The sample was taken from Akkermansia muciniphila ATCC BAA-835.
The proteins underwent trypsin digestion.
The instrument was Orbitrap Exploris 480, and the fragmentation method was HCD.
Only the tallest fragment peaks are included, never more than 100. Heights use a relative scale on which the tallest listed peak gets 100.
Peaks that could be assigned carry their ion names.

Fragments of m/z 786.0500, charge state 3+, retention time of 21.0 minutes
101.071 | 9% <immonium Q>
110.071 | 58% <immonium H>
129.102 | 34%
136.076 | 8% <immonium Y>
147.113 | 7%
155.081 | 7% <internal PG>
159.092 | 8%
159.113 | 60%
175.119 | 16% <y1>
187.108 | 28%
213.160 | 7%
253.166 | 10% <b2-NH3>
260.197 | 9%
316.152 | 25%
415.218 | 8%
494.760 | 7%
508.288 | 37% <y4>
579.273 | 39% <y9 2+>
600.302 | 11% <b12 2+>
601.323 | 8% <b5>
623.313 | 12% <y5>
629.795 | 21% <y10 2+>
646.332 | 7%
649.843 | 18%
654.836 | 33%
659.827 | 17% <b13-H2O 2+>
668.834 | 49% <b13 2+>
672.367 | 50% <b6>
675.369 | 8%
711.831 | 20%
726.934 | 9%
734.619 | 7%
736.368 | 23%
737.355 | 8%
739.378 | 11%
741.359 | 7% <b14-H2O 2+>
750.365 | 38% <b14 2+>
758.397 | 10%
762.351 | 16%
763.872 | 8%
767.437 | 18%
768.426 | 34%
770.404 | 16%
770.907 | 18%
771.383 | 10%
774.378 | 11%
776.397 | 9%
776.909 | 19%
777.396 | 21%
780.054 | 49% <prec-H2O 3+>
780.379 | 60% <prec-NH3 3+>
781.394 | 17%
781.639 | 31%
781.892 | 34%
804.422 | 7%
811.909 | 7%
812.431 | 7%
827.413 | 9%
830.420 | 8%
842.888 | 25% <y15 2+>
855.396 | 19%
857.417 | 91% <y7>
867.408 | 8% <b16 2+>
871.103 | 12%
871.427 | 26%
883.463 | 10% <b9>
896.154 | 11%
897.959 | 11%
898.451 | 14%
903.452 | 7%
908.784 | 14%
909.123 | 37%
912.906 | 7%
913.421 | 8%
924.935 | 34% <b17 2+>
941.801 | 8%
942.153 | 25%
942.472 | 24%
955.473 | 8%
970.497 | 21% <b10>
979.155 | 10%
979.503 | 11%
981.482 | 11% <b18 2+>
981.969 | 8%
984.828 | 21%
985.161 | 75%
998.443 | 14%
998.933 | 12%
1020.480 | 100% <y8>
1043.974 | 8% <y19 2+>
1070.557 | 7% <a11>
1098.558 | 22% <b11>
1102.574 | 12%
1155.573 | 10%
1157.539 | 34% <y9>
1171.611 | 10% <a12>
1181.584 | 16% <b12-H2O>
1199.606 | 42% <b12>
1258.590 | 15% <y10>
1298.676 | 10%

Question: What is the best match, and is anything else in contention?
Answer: LRTETAPGGSQTHYAYDLYGR
Reliability: 99%

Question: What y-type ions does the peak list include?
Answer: y1, y4, y5, y7, y8, y9, y10, y15 and y19.